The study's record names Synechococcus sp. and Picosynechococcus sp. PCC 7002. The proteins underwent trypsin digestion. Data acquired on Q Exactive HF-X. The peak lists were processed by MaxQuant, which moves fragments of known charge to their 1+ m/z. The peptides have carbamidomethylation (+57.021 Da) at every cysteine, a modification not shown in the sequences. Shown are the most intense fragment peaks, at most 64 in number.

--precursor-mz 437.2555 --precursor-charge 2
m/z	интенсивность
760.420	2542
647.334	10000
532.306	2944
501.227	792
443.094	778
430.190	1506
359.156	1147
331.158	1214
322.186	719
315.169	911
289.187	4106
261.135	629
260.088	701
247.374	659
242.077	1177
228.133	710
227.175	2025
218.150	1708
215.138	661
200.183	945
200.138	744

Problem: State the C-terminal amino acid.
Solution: Lysine, i.e. K.

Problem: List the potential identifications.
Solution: LLDSGVAAK - 0.99

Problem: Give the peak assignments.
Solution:
200.14: y2-18
218.15: y2
227.18: b2
228.13: int. GVA
242.08: int. DSG-18
260.09: int. DSG
289.19: y3
315.17: y7-18^2
359.16: int. DSGV
532.31: y6
647.33: y7
760.42: y8

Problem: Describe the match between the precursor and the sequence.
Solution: The mass error is -0.3 ppm, as the calculated m/z is 437.2556.

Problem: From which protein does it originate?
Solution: Photosystem I P700 chlorophyll a apoprotein A1 (psaA, P17154, Picosynechococcus sp.), residues 215 to 223.

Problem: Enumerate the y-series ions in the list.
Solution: y2, y3, y6, y7 and y8.

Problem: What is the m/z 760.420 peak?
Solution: The identity of the m/z 760.420 peak is y8: the last 8 residues (LDSGVAAK), charge 1+.